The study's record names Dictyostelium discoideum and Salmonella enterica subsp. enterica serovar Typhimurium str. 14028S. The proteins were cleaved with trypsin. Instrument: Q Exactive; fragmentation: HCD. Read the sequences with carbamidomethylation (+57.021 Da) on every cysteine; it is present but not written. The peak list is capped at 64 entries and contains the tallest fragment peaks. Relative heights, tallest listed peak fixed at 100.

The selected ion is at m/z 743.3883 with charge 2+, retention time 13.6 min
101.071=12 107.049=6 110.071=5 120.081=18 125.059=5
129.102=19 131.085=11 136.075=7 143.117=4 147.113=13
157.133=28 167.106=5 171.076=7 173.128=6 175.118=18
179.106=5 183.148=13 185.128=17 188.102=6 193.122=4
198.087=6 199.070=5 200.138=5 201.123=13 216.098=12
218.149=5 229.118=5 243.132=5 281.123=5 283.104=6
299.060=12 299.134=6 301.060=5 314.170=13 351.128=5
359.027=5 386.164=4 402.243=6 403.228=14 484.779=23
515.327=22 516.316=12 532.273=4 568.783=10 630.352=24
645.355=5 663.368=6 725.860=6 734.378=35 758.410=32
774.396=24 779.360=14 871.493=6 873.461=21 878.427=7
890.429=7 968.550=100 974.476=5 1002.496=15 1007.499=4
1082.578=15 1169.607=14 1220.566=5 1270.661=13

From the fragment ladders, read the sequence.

Precursor: m/z 743.3883; charge: 2+; neutral mass: 1484.762 Da.

From the C-terminus, the y series, with water plus one proton (19.018) as its origin:
y1 175.118: +156.100 = R
y3 402.243: +227.125 = a gap consistent with A + R, or L/I + N, or Q + V
y4 515.327: +113.084 = L/I
y5 630.352: +115.025 = D
y6 758.410: +128.058 = Q
y7 871.493: +113.083 = L/I
y8 968.550: +97.057 = P
y9 1082.578: +114.028 = N
y10 1169.607: +87.029 = S
y11 1270.661: +101.054 = T
Going from the last y ion to the whole peptide (MH+): 215.11 = a gap consistent with K + S, or N + T, or Q + S

Together the steps give [215.11 Da]TSNPLQDL[227.125 Da]R, with each open stretch written as its mass. Each L may be isoleucine.

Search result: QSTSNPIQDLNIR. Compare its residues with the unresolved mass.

215.11 = QS (calculated 215.091)
227.125 = NI (calculated 227.127)
Peptide mass: 1484.758 Da (calculated).

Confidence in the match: 99%
Fragment annotation:
* 175.118 = y1
* 402.243 = y3
* 515.327 = y4
* 630.352 = y5
* 758.410 = y6
* 871.493 = y7
* 968.550 = y8
* 484.779 = y8^2
* 1082.578 = y9
* 1169.607 = y10
* 1270.661 = y11
* 216.098 = b2
* 198.087 = b2-H2O
* 199.070 = b2-NH3
* 299.134 = b3-H2O
* 386.164 = b4-H2O
* 101.071 = a1
* 188.102 = a2
* 734.378 = parent-H2O^2
* 201.123 = int(DL-CO)
* 229.118 = int(DL)